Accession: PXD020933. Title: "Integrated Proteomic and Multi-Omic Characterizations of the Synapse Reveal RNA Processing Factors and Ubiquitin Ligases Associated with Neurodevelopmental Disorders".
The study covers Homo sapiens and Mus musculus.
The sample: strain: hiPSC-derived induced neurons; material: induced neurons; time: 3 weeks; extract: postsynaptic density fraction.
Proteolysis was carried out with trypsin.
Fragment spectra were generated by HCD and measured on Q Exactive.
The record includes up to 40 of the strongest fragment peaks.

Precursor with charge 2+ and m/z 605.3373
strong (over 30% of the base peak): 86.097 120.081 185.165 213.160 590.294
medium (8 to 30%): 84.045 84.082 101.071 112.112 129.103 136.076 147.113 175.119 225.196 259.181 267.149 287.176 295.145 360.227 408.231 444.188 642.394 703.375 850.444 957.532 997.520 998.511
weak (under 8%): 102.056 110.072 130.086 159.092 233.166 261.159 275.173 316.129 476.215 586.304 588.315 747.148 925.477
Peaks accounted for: 84.082 Imm-K-NH3, 86.097 Imm-L/I, 120.081 Imm-F, 129.103 y1-H2O, 130.086 y1-NH3, 147.113 y1, 185.165 a2, 213.160 b2, 233.166 internal FL-CO, 261.159 internal FL, 267.149 internal FF-CO, 295.145 internal FF, 360.227 b3, 408.231 internal FFL, 590.294 y6, 703.375 y7, 850.444 y8, 997.520 y9
Shortlist:
1. LVFFLNSGNAK (confident, 98%)
PTMs: none
Share of listed intensity explained: 75%
Bonds covered: 5 of 10